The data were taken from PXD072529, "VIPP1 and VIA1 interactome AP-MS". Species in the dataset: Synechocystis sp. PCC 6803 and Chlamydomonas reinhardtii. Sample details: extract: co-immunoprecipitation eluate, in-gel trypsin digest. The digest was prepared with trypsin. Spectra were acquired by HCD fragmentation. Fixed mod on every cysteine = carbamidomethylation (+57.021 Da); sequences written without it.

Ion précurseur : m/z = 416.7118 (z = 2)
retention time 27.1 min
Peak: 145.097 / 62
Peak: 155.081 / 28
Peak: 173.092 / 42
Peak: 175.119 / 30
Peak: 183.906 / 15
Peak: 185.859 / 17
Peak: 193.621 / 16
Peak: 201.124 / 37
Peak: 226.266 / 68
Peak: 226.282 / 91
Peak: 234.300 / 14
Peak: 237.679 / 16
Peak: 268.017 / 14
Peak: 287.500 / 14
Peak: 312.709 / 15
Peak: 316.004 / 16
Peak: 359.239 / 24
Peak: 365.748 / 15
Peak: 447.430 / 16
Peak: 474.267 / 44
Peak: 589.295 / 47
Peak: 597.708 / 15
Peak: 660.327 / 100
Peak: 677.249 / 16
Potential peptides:
1. ATADDALR (confidence 0.99)
Modifications: none; Chemical formula: C33H57N11O14; Calculated mass: 831.4086 Da; Share of listed intensity explained: 49%; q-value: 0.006; From protein: Nucleolus and neural progenitor protein-like N-terminal domain-containing protein (CHLRE_11g467703v5, A0A2K3D7R7); Observed mass: 831.409 Da; Residues the ladder does not order: A1-T2, A6-L7
Labelled peaks:
y1+ +R	175.119
y3+ +AL	359.239
y4+ +D	474.267
y5+ +D	589.295
y6+ +A	660.327
b2+ +AT	173.092
b2-H2O+	155.081
a2+	145.097